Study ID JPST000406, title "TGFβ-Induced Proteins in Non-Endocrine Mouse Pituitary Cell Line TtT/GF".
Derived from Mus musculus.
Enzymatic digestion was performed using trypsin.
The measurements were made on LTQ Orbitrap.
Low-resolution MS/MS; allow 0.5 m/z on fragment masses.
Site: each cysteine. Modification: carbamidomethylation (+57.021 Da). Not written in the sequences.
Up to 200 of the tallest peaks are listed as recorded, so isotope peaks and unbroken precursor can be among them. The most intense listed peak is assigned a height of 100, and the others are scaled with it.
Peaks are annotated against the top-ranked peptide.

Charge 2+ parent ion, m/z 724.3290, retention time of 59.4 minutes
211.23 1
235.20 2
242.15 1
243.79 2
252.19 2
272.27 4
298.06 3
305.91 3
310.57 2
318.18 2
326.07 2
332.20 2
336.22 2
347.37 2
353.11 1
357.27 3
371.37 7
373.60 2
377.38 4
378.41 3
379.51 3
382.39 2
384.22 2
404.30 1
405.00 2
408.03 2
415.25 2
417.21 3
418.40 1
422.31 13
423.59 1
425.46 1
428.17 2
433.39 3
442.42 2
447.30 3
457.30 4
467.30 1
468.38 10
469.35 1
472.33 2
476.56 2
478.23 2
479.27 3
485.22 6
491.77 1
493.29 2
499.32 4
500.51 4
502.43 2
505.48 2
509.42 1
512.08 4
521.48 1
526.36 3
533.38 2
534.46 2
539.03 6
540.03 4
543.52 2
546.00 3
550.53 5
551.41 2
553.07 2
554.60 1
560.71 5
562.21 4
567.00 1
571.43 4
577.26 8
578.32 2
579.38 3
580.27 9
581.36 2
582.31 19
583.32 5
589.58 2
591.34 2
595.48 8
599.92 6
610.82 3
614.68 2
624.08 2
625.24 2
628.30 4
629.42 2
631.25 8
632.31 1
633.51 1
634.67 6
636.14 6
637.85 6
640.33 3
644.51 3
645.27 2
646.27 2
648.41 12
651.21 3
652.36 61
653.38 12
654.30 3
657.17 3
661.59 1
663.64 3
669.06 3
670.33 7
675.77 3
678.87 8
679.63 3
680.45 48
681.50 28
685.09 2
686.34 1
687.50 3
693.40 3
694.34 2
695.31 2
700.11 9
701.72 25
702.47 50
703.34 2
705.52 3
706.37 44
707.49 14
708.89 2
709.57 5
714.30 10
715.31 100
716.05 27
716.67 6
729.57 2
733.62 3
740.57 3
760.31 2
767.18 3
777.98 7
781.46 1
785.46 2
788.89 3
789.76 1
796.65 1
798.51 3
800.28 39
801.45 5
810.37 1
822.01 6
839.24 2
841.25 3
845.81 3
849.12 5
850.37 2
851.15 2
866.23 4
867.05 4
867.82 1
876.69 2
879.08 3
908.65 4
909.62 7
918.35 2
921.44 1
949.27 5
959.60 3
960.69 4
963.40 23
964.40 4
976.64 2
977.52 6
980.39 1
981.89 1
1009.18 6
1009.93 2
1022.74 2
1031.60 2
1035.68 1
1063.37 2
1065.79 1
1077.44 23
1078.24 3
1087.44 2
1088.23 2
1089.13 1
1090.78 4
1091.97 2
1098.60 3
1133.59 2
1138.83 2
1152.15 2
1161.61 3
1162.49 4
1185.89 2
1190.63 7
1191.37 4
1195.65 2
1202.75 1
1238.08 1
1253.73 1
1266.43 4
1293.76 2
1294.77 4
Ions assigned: y_4 = 422.31; a_4 = 457.30; b_4-NH3 = 468.38; b_4-NH3 isotope = 469.35; b_4 = 485.22; y_5 = 582.31; y_5 isotope = 583.32; b_5-NH3 = 631.25; b_5-NH3 isotope = 632.31; b_5 = 648.41; parent-H2O++ = 715.31; y_7 = 800.28; y_7 isotope = 801.45; y_8 = 963.40; y_8 isotope = 964.40; y_9 = 1077.44; y_9 isotope = 1078.24; y_10 = 1190.63
Interpretation: CPLNYFACPSGR[+6.0201] (very high)
Mods: a heavy SILAC label on R12
Cleavages seen: 6 of 11
Organism: Mus musculus
Neutral mass: 1446.643 Da